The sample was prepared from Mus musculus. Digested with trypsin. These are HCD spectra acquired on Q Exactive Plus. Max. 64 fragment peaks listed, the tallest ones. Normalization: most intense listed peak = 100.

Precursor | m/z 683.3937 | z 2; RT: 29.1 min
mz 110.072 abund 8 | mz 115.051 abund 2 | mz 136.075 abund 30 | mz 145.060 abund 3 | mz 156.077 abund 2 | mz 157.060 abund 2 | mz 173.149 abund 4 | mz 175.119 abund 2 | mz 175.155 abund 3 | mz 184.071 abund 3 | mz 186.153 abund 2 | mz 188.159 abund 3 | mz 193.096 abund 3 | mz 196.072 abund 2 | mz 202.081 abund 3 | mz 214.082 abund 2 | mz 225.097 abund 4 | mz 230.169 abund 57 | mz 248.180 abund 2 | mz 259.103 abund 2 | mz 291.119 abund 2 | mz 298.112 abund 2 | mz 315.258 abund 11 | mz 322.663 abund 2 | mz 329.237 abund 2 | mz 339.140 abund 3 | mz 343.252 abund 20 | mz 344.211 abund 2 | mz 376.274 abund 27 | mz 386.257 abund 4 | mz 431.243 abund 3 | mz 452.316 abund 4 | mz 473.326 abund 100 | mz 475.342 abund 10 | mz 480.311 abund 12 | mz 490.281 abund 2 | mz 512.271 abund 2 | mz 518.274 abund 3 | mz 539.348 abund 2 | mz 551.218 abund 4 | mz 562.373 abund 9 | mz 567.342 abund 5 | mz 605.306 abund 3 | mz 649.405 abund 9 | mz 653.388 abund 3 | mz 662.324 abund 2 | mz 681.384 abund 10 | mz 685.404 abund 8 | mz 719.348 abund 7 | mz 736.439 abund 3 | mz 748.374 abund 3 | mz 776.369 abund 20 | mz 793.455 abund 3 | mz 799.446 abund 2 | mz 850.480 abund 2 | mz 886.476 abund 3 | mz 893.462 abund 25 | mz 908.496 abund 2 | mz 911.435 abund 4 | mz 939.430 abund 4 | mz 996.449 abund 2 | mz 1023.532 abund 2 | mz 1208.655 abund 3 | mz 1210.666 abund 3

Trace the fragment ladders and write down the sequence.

Converting the precursor at m/z 683.3937 (2+) to neutral mass gives 1364.773 Da.

With water plus a proton (19.018) as the starting point, the y ladder from the C-terminus reads:
y1 376.274: +357.256 = K(+229.16)
y2 473.326: +97.052 = P
y4 685.404: +212.078 = possibly D + P (order not shown)
y5 799.446: +114.042 = N
y6 886.476: +87.030 = S
y7 1023.532: +137.056 = H
The last y ion falls 342.25 short of MH+, which corresponds to L/I with the terminal +229.16

Here is the b series, read from the N-terminus and starting from a proton (1.007):
b1 343.252: +342.245 = L/I with the terminal +229.16
b2 480.311: +137.059 = H
b3 567.342: +87.031 = S
b4 681.384: +114.042 = N
b6 893.462: +212.078 = possibly D + P (order not shown)
Final b -> MH+ less water: 454.31 = possibly K(+229.16) + P (order not shown)

Combined: (+229.16)-LHSN[gap 212.078]PK(+229.16). These steps give only the mass of each gap. I and L are not distinguished.

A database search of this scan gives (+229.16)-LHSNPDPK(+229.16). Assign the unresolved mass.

212.078 = PD (calculated 212.080)
The whole peptide comes to 1364.782 Da, against 1364.773 measured.

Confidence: 0.99
Assigned peaks: immonium H 110.07, internal SN-H2O 184.07, internal SN 202.08, internal HS 225.10, whole tag 230.17, a1 315.26, internal HSN 339.14, b1 343.25, y1 376.27, a2 452.32, y2 473.33, b2 480.31, y7 2+ 512.27, a3 539.35, b3 567.34, a4 653.39, b4 681.38, y4 685.40, y5 799.45, y6 886.48, b6 893.46, y7 1023.53